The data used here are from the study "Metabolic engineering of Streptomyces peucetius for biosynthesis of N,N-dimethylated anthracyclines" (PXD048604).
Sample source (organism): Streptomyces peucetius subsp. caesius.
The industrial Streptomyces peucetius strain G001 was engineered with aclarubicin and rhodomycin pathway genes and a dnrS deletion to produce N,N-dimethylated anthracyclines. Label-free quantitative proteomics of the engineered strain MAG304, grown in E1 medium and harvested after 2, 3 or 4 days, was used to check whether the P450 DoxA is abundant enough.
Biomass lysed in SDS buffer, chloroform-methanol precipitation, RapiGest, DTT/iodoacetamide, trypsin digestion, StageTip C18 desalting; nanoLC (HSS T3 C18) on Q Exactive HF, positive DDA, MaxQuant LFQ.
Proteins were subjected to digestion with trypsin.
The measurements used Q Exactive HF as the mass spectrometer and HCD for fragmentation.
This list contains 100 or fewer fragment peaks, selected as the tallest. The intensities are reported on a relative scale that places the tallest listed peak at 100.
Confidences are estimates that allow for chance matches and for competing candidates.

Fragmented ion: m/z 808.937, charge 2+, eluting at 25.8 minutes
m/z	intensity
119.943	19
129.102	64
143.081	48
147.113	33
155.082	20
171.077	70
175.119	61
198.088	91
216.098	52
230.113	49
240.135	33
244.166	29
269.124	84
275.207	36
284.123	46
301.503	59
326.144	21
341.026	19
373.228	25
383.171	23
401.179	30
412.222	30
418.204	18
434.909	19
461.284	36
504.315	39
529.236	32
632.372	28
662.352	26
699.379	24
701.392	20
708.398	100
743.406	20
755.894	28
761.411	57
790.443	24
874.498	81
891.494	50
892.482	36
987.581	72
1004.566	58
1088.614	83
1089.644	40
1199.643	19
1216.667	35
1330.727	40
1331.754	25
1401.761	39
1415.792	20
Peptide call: (cam)-GTANQTLLEQTQKK, probability 70%
Precursor neutral mass: 1615.859 Da
Peak labels: {"147.11": "y_1", "275.21": "y_2", "504.32": "y_4", "632.37": "y_5", "761.41": "y_6", "874.50": "y_7", "987.58": "y_8", "1088.61": "y_9", "1216.67": "y_10", "1330.73": "y_11", "1401.76": "y_12", "701.39": "y_12(2+)", "216.10": "b_2", "401.18": "b_4", "529.24": "b_5", "129.10": "y_1-18", "743.41": "y_6-18", "1199.64": "y_10-17", "198.09": "b_2-18", "269.12": "b_3-18", "383.17": "b_4-18", "230.11": "internal QT"}